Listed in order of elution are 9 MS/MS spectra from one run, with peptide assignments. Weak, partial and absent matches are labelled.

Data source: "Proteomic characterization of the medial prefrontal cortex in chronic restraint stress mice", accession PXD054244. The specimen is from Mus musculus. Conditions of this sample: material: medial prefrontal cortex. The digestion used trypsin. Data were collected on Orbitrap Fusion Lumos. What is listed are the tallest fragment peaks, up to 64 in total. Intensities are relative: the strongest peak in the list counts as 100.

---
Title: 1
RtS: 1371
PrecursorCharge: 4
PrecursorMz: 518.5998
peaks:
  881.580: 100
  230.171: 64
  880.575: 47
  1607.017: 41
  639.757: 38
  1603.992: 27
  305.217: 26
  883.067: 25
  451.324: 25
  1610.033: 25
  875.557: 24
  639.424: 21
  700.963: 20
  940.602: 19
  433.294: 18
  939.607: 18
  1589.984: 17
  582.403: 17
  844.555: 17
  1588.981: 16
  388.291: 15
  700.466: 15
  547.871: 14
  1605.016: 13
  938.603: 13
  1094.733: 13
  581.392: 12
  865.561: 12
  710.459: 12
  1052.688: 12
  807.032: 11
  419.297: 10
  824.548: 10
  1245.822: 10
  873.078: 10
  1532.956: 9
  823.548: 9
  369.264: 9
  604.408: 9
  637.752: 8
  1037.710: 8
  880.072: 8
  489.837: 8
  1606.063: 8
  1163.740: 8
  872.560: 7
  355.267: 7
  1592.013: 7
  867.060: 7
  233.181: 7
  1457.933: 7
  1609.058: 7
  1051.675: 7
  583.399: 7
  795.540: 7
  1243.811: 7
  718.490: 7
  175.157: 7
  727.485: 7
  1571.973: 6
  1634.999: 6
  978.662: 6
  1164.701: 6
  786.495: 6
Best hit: unknown

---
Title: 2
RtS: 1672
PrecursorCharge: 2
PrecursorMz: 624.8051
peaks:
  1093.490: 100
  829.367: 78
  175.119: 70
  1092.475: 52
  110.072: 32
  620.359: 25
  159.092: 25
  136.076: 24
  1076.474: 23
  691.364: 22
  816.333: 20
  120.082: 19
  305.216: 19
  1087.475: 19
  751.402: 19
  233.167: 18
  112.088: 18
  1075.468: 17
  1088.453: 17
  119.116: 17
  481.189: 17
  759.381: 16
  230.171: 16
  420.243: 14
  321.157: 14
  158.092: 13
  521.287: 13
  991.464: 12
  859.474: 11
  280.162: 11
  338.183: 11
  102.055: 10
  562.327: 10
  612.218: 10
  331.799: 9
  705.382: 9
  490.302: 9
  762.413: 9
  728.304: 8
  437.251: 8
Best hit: (tmtpro)-DTVMC(cam)YR
Reliability: 0.90
Explained peaks: 112.09 (imm(R-NH3)); 136.08 (imm(Y)); 158.09 (y1-NH3); 175.12 (y1); 305.22 (cleaved tag); 321.16 (y2-NH3); 338.18 (y2); 420.24 (b1); 481.19 (y3-NH3); 521.29 (b2); 620.36 (b3); 751.40 (b4); 829.37 (y6)

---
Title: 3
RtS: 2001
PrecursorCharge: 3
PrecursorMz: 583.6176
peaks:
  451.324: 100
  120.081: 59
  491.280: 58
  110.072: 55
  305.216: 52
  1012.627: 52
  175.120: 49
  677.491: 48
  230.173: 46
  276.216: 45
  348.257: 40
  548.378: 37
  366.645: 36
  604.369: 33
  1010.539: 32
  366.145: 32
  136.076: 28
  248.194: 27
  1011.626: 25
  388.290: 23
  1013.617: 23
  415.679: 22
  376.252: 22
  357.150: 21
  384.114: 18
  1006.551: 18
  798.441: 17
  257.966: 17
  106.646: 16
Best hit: unknown

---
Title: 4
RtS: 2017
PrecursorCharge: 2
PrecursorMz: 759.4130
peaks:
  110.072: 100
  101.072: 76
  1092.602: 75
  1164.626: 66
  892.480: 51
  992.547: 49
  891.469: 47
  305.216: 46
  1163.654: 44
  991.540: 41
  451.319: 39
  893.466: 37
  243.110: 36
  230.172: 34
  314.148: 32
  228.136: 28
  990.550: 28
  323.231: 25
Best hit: none found

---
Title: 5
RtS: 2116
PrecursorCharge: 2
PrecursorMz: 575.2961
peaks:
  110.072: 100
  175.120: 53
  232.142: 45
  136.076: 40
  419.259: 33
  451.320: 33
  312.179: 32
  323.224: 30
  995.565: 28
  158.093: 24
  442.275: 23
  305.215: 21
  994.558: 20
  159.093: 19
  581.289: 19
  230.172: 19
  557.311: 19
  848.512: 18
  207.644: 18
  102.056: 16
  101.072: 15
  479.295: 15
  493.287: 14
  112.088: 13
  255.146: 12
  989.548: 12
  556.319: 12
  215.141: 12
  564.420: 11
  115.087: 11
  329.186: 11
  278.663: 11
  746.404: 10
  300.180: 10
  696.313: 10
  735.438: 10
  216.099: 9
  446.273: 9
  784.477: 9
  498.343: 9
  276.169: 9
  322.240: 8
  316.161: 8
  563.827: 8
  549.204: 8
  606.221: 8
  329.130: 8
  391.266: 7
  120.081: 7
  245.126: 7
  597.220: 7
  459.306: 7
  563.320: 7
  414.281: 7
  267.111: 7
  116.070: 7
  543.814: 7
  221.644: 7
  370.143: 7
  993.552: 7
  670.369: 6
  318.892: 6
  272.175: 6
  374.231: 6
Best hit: not identified

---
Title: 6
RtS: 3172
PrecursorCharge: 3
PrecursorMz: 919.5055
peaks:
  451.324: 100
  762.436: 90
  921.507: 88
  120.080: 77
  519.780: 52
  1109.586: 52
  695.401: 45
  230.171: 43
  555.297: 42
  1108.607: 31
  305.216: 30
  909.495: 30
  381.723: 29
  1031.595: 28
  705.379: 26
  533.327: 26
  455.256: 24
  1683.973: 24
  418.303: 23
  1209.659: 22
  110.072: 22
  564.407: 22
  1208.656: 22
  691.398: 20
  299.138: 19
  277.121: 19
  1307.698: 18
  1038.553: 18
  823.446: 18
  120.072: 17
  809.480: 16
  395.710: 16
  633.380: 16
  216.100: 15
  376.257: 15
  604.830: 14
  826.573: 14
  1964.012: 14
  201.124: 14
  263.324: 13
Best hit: not identified

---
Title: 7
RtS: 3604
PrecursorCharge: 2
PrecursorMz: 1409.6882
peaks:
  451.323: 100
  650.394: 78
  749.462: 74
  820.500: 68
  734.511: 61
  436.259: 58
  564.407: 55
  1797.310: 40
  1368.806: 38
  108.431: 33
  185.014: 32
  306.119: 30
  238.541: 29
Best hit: no reliable match

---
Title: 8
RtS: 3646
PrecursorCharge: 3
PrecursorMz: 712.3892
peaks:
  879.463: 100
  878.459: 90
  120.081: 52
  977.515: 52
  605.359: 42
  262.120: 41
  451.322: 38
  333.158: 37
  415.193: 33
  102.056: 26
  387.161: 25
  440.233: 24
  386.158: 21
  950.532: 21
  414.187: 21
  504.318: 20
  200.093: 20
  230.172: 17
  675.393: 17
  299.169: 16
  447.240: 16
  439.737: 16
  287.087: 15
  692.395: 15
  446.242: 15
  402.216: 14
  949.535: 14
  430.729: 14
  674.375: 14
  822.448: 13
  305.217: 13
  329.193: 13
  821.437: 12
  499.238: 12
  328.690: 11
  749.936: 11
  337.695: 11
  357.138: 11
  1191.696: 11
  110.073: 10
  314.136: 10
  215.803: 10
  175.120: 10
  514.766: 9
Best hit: no reliable match

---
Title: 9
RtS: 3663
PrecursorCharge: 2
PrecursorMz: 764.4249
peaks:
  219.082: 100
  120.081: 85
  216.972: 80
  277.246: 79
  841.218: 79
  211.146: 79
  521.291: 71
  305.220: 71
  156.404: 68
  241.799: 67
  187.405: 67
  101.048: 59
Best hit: no confident match